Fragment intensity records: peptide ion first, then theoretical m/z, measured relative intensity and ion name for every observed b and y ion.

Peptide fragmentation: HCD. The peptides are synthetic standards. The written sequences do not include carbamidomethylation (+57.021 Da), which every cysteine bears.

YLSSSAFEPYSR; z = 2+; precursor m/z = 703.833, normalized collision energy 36
175.119 = 17 (y1)
262.151 = 5 (y2)
277.155 = 32 (b2)
364.187 = 6 (b3)
425.214 = 3 (y3)
522.267 = 91 (y4)
651.310 = 19 (y5)
798.378 = 40 (y6)
869.415 = 30 (y7)
956.447 = 29 (y8)
1043.479 = 29 (y9)
1130.511 = 100 (y10)
1243.595 = 6 (y11)

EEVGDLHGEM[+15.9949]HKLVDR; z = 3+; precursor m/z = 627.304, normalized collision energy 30
175.119 = 28 (y1)
259.092 = 58 (b2)
290.146 = 5 (y2)
315.700 = 5 (y5²⁺)
384.230 = 5 (y6²⁺)
389.214 = 5 (y3)
457.747 = 12 (y7²⁺)
502.298 = 30 (y4)
550.779 = 47 (y9²⁺)
619.309 = 65 (y10²⁺)
630.393 = 14 (y5)
675.851 = 33 (y11²⁺)
733.364 = 14 (y12²⁺)
746.348 = 2 (b13²⁺)
761.875 = 100 (y13²⁺)
767.452 = 5 (y6)
811.409 = 81 (y14²⁺)
875.931 = 9 (y15²⁺)
966.416 = 5 (b9)
1100.552 = 5 (y9)

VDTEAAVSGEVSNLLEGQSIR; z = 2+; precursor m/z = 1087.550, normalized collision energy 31
175.119 = 7 (y1)
215.103 = 4 (b2)
288.203 = 4 (y2)
316.150 = 5 (b3)
375.235 = 10 (y3)
445.193 = 3 (b4)
503.294 = 3 (y4)
516.230 = 9 (b5)
560.315 = 30 (y5)
587.267 = 32 (b6)
686.336 = 9 (b7)
689.358 = 21 (y6)
773.368 = 1 (b8)
802.442 = 17 (y7)
830.389 = 1 (b9)
915.526 = 9 (y8)
959.432 = 6 (b10)
1029.569 = 14 (y9)
1116.601 = 44 (y10)
1215.669 = 24 (y11)
1344.712 = 10 (y12)
1372.659 = 1 (b14)
1401.733 = 46 (y13)
1488.765 = 100 (y14)
1587.834 = 35 (y15)
1658.871 = 17 (y16)
1729.908 = 6 (y17)

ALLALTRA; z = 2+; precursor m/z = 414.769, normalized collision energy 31
185.128 = 44 (b2)
246.156 = 2 (y2)
298.213 = 10 (b3)
347.204 = 11 (y3)
369.250 = 1 (b4)
460.288 = 54 (y4)
531.325 = 77 (y5)
644.409 = 100 (y6)
757.493 = 3 (y7)

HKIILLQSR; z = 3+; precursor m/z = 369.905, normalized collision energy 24
175.119 = 7 (y1)
195.608 = 2 (y3²⁺)
246.668 = 8 (b4²⁺)
252.150 = 9 (y4²⁺)
262.151 = 25 (y2)
266.161 = 7 (b2)
303.210 = 16 (b5²⁺)
308.692 = 2 (y5²⁺)
359.752 = 5 (b6²⁺)
379.245 = 14 (b3)
390.210 = 100 (y3)
492.329 = 24 (b4)
503.294 = 88 (y4)
605.413 = 28 (b5)
616.378 = 21 (y5)
718.497 = 3 (b6)

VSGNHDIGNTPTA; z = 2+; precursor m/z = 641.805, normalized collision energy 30
187.108 = 2 (b2)
191.103 = 11 (y2)
288.155 = 100 (y3)
389.203 = 10 (y4)
447.707 = 2 (b9²⁺)
495.231 = 7 (b5)
498.231 = 11 (b10²⁺)
546.757 = 5 (b11²⁺)
597.281 = 4 (b12²⁺)
610.258 = 12 (b6)
723.342 = 23 (b7)
780.363 = 11 (b8)
894.406 = 28 (b9)
995.454 = 50 (b10)

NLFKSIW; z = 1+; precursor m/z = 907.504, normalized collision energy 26
205.097 = 8 (y1)
228.134 = 21 (b2)
375.203 = 58 (b3)
503.298 = 22 (b4)
533.308 = 36 (y4)
590.330 = 64 (b5)
680.377 = 24 (y5)
703.414 = 100 (b6)

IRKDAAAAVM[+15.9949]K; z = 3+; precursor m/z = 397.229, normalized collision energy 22
147.113 = 12 (y1)
257.161 = 100 (b4²⁺)
268.149 = 7 (y5²⁺)
292.679 = 20 (b5²⁺)
294.148 = 8 (y2)
303.668 = 6 (y6²⁺)
328.198 = 23 (b6²⁺)
339.186 = 5 (y7²⁺)
363.716 = 15 (b7²⁺)
393.217 = 16 (y3)
398.287 = 19 (b3)
399.235 = 10 (b8²⁺)
448.769 = 10 (b9²⁺)
464.254 = 35 (y4)
513.314 = 20 (b4)
522.287 = 5 (b10²⁺)
535.291 = 45 (y5)
584.352 = 15 (b5)
606.328 = 21 (y6)
655.389 = 7 (b6)
677.365 = 30 (y7)

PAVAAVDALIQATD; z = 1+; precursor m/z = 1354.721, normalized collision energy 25
268.166 = 6 (b3)
339.203 = 7 (b4)
410.240 = 18 (b5)
434.188 = 3 (y4)
509.308 = 24 (b6)
547.272 = 2 (y5)
624.335 = 27 (b7)
660.356 = 1 (y6)
695.372 = 52 (b8)
731.393 = 2 (y7)
808.456 = 100 (b9)
846.420 = 4 (y8)
921.540 = 71 (b10)
1016.526 = 2 (y10)
1049.599 = 40 (b11)
1087.563 = 2 (y11)
1120.636 = 42 (b12)
1221.684 = 15 (b13)

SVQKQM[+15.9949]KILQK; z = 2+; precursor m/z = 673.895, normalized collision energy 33
147.113 = 84 (y1)
187.108 = 82 (b2)
275.171 = 50 (y2)
315.166 = 74 (b3)
388.255 = 100 (y3)
501.340 = 58 (y4)
580.845 = 50 (y9²⁺)
629.434 = 32 (y5)
776.470 = 29 (y6)
904.528 = 53 (y7)
959.534 = 32 (b8)
1032.623 = 58 (y8)
1072.618 = 34 (b9)